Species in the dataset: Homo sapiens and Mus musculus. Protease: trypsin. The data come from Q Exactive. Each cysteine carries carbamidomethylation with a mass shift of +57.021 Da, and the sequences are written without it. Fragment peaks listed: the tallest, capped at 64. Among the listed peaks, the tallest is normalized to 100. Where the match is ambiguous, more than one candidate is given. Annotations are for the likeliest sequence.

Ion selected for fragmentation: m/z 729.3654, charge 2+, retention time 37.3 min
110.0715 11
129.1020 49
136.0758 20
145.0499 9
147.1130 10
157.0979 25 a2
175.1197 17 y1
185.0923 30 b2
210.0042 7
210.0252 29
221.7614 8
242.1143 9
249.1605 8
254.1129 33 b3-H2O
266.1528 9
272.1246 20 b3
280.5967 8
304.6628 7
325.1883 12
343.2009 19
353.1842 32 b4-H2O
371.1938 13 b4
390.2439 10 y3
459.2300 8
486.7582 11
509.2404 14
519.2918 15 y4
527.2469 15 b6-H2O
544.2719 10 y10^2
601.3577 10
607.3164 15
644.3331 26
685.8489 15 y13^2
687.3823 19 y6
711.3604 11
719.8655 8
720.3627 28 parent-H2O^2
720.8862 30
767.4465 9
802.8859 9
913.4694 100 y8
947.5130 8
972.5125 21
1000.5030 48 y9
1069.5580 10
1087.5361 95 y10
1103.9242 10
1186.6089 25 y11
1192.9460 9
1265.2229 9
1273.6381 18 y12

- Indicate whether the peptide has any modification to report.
  No, none.

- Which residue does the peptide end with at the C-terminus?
  Arginine, written R.

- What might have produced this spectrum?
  {"SPSVSSPEPAEKSR": 0.99}

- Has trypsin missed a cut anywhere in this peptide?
  n = 1; after K12.

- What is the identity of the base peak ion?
  The peak at m/z 913.4694 comes from y8, that is, the last 8 residues (PEPAEKSR), charge 1+.

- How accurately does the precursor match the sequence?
  Calc. m/z 729.3652, error +0.3 ppm.

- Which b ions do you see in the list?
  b2, b3 and b4.